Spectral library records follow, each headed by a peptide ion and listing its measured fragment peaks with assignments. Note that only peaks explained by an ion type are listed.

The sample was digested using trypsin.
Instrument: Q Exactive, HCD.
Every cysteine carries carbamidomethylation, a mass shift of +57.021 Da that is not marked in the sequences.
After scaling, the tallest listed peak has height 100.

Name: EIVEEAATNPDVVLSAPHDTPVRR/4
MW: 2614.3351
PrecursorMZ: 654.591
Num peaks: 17
215.138 75 a2
243.133 28 b2
312.154 25 internal PDV
324.191 17 b3-H2O
330.128 14 internal EEA
489.267 30 y8++
524.785 17 y9++
553.636 13 y15+++
568.301 62 y10++
624.843 92 y11++
628.387 39 y5
674.377 91 y12++
723.910 70 y13++
781.424 32 y14++
829.950 100 y15++
886.971 17 y16++
937.496 17 y17++
Assignment confidence: 0.99

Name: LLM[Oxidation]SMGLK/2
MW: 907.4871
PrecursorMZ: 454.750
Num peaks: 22
84.081 4 immonium K-NH3
86.097 100 immonium L/I
104.053 22 immonium M
129.102 6 y1-H2O
130.086 4 y1-NH3
147.112 6 y1
171.112 2 internal GL
199.180 33 a2
227.175 7 b2
235.074 1 internal M[Oxidation]S
260.196 2 y2
276.101 2 internal SMG
317.217 5 y3
366.209 2 y7-CH4SO++
398.208 4 y7++
423.136 1 internal M[Oxidation]SMG
448.256 1 y4
535.290 7 y5
618.326 12 y6-CH4SO
682.325 13 y6
731.409 4 y7-CH4SO
795.407 4 y7
Assignment confidence: 0.99

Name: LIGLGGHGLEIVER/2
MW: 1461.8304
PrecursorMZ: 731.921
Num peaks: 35
110.071 39 immonium H
143.118 17 internal IG-CO
171.113 12 internal IG
175.119 50 y1
195.087 11 internal GH
199.180 98 a2
227.175 41 b2
228.134 8 internal GLG
252.109 10 internal GGH
284.196 75 b3
285.155 9 internal GLGG
304.161 12 y2
341.218 8 internal IGLG
403.229 16 y3
476.763 42 y8++
505.274 15 y9++
516.314 23 y4
524.781 7 y10-H2O++
533.785 39 y10++
590.327 21 y11++
609.832 16 y12-H2O++
618.837 100 y12++
620.387 9 a7
645.356 21 y5
648.381 9 b7
675.379 30 y13++
722.916 12 precursor-H2O++
758.438 15 y6
815.460 82 y7
947.527 7 b10
952.520 25 y8
1009.541 21 y9
1066.562 90 y10
1179.642 8 y11
1236.668 70 y12
Assignment confidence: 0.99